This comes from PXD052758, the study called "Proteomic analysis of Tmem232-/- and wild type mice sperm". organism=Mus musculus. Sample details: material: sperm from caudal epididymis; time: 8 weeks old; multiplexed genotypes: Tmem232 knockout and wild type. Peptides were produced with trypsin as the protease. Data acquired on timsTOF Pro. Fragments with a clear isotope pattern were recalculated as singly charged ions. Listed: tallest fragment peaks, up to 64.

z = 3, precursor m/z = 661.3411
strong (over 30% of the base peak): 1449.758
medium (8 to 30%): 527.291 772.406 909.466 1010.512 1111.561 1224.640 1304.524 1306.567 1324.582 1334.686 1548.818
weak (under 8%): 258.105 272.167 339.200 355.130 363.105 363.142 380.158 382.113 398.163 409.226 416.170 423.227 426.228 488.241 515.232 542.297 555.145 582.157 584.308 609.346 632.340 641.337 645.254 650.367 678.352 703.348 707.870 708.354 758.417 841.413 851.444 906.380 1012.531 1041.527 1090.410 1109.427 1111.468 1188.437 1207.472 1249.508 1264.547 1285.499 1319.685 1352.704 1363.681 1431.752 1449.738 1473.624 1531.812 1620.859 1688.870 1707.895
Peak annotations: b3-H2O at 258.105; y2 at 272.167; internal-PQI at 339.200; y3 at 409.226; b5-H2O at 416.170; y5 at 609.346; internal-PQITTH at 678.352; y6 at 772.406; y7 at 909.466; y8 at 1010.512; y9 at 1111.561; y10 at 1224.640; y11-H2O at 1334.686; y11 at 1352.704; y12-H2O at 1431.752; y12 at 1449.758; y13-NH3 at 1531.812; y13 at 1548.818; y15-H2O at 1688.870
Top hit: SSTSAVPQITTHYTVHPR
Probability correct: 99%
Other possibilities: nothing close
Formula: C86H136N26O28; Mass error: -0.1 ppm; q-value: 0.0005; Measured neutral mass: 1981.001 Da